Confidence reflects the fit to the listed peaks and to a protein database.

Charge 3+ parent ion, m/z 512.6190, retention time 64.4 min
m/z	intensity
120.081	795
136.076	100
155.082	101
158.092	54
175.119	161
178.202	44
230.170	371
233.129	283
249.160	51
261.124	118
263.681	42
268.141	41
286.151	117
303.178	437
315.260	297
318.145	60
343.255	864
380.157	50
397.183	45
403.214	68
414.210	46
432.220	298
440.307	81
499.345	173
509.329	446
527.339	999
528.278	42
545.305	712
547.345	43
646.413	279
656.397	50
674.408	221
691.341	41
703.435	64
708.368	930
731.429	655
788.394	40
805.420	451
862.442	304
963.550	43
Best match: [+229.1629]-LPSFGPYLEQR (firm, 99%)
Elemental formula: C69[13C]4H111N16[15N]O19
Precursor mass error: +0.3 ppm
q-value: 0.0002
Source protein: Dihydropyrimidine dehydrogenase [NADP(+)] (Dpyd, Q8CHR6)
Order taken from the database: none
Fragment assignments:
imm F	120.08
imm Y	136.08
GP internal	155.08
y1-17	158.09
y1	175.12
whole tag	230.17
PY-28 internal	233.13
PY internal	261.12
y2-17	286.15
y2	303.18
a1	315.26
GPY internal	318.15
b1	343.26
y6^2+	403.21
y3-18	414.21
y3	432.22
b2	440.31
a3	499.35
b3-18	509.33
b3	527.34
y4-17	528.28
y4	545.31
a4	646.41
b4-18	656.40
b4	674.41
y5-17	691.34
a5	703.44
y5	708.37
b5	731.43
y6-17	788.39
y6	805.42
y7	862.44

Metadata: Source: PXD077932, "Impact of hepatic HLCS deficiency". This sample is of Mus musculus origin. Sample conditions: run type: fraction series; material: liver; genotype: Hlcs floxed; time: 24 h fasted; tmt mix: eGFP-injected control and iCre-injected Hlcs liver knockout; fraction: 11. Protease: trypsin. How were the spectra acquired? On Orbitrap Fusion Lumos, using HCD.